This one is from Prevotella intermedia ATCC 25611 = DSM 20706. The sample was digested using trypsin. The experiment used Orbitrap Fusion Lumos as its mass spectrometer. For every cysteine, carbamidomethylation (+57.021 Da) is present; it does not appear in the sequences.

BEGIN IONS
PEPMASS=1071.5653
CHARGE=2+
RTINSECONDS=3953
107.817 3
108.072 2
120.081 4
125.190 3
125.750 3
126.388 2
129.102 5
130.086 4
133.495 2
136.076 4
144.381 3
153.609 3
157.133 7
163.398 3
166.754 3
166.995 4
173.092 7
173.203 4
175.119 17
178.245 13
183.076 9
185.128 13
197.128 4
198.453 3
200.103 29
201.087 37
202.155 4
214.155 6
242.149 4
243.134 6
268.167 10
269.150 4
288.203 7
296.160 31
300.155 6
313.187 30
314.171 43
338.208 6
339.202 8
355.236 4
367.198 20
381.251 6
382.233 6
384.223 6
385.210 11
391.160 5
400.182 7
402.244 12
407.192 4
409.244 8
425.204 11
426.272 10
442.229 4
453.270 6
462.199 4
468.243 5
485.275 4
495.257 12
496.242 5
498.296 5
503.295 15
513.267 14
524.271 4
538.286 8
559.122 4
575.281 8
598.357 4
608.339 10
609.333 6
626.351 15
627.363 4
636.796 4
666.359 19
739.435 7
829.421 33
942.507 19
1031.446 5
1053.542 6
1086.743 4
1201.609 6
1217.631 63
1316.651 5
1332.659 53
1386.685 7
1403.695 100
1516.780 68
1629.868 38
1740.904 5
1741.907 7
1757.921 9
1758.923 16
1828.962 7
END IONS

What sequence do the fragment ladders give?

The neutral mass calculated from the precursor m/z 1071.5653 and charge 2+ is 2141.116 Da.

y series, C-terminal residue first, counted from water plus a proton (19.018):
y1 175.119: +156.101 = R
y2 288.203: +113.084 = L/I
y3 402.244: +114.041 = N
y4 503.295: +101.051 = T
y5 666.359: +163.064 = Y
y6 829.421: +163.062 = Y
y7 942.507: +113.086 = L/I
y9 1217.631: +275.124 = a gap, perhaps F + Q, or K + M(+15.99)
y10 1332.659: +115.028 = D
y11 1403.695: +71.036 = A
y12 1516.780: +113.085 = L/I
y13 1629.868: +113.088 = L/I
y14 1757.921: +128.053 = Q
y15 1828.962: +71.041 = A
The last y ion falls 313.16 short of MH+, which corresponds to an open gap

Beginning at a proton (1.007), read the b ions from the N-terminus:
b2 201.087: +200.080 = a gap, perhaps A + E
b3 314.171: +113.084 = L/I
b4 385.210: +71.039 = A
b5 513.267: +128.057 = Q
b6 626.351: +113.084 = L/I
b7 739.435: +113.084 = L/I

These steps get as far as [gap 200.080]LAQLLAD[gap 275.124]LYYTNLR, leaving the gaps open. Read L as L or I.

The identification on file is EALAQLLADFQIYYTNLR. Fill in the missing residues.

The gap of 200.080 is EA, calculated 200.080.
The gap of 275.124 is FQ, calculated 275.127.
The peptide's calculated mass is 2141.116 Da.

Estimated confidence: 99%
Fragment matches: y_11 1403.695 | y_12 1516.780 | y_9 1217.631 | y_10 1332.659 | b_3 314.171 | y_13 1629.868 | b_2 201.087 | y_6 829.421 | b_3-H2O 296.160 | int(LAQ) 313.187 | int(AQ) 200.103 | b_4-H2O 367.198 | y_5 666.359 | y_7 942.507 | y_1 175.119 | y_14 iso1 1758.923 | y_4 503.295 | b_6 626.351 | b_5 513.267 | int(AL) 185.128 | b_5-H2O 495.257 | y_3 402.244 | b_4 385.210 | int(LAQL) 426.272 | b_6-H2O 608.339 | b_2-H2O 183.076 | y_14 1757.921 | b_7 739.435 | int(AL-CO) 157.133 | y_15 1828.962 | y_2 288.203 | a_2 173.092 | int(ALAQ) 384.223 | int(QL-CO) 214.155 | int(LAD) 300.155 | y_8-NH3 1053.542 | int(DFQ) 391.160 | b_5-NH3 496.242 | F immonium 120.081 | int(QL) 242.149 | a_5 485.275 | int(QLL) 355.236 | Y immonium 136.076 | a_6 598.357 | int(ADFQ) 462.199